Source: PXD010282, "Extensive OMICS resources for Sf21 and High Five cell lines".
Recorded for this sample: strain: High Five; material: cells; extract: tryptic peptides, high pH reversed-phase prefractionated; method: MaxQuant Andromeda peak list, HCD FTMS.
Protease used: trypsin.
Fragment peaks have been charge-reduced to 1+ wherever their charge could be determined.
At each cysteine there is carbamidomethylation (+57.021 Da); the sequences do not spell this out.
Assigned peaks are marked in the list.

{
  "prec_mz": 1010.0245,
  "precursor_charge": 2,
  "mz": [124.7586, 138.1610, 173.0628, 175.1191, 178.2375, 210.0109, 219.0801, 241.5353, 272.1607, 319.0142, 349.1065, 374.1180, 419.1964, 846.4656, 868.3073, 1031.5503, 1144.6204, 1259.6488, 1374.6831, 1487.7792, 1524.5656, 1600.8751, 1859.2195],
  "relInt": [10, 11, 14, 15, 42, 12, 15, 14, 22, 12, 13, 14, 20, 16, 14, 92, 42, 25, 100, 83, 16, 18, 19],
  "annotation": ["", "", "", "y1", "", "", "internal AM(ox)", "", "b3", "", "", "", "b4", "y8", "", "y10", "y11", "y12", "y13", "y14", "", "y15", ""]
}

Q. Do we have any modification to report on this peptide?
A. Yes. Modification entry: oxidation on M4.

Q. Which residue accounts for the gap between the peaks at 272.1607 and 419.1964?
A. That is a gap of 147.0357, so it matches methionine (M) with oxidation (residue mass 147.0354).

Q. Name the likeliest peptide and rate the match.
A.
- SLAM(ox)ILDDIGQTEAASVIR (confident)

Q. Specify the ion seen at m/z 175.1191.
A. At m/z 175.1191: y1, corresponding to the last residue (R), charge 1+.

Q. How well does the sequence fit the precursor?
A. The calculated m/z comes out at 1010.0250, for an error of -0.5 ppm.